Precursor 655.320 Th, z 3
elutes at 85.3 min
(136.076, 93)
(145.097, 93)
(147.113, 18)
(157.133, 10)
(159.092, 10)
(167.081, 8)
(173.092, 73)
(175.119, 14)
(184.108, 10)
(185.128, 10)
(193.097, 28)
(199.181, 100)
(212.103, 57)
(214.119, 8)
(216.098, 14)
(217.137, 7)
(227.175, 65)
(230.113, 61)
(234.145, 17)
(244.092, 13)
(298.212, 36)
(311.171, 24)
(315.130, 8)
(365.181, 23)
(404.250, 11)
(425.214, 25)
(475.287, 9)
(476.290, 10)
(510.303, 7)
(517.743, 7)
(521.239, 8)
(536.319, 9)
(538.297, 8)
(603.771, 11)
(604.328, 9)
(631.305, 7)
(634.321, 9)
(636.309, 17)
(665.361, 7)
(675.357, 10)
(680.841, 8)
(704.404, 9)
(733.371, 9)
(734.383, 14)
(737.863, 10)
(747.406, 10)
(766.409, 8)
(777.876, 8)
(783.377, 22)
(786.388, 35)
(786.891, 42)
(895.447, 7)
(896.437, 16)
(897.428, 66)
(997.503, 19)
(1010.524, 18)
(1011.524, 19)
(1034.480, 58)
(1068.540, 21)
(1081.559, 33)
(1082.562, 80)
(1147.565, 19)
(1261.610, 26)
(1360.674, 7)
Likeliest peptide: TAGYPNVNIHNFSTSWR 99%
PTMs: none; Chemical formula: C88H126N26O26; Matched intensity: 54%; Bond coverage: 12 of 16; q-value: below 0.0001; Precursor neutral mass: 1962.938 Da
Peaks accounted for: 175.119 [y1+] | 636.309 [y5+] | 783.377 [y6+] | 897.428 [y7+] | 1034.480 [y8+] | 517.743 [y8++] | 1147.565 [y9+] | 1261.610 [y10+] | 631.305 [y10++] | 1360.674 [y11+] | 680.841 [y11++] | 737.863 [y12++] | 786.388 [y13++] | 896.437 [y15++] | 173.092 [b2+] | 230.113 [b3+] | 777.876 [y13-NH3++] | 212.103 [b3-H2O+] | 145.097 [a2+] | 214.119 [internal NV] | 311.171 [internal PNV] | 425.214 [internal PNVN] | 538.297 [internal PNVNI] | 675.357 [internal PNVNIH] | 136.076 [imm(Y)] | 159.092 [imm(W)] | 786.891 [y13++ M+1]

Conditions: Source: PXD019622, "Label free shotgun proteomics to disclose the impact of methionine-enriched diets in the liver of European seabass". Sample from Dicentrarchus labrax. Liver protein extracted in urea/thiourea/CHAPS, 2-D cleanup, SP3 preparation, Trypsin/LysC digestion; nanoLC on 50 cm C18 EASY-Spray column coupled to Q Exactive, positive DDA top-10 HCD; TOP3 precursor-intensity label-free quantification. Sample details: material: liver; time: 85 days of feeding. The digestion used trypsin. The data come from Q Exactive.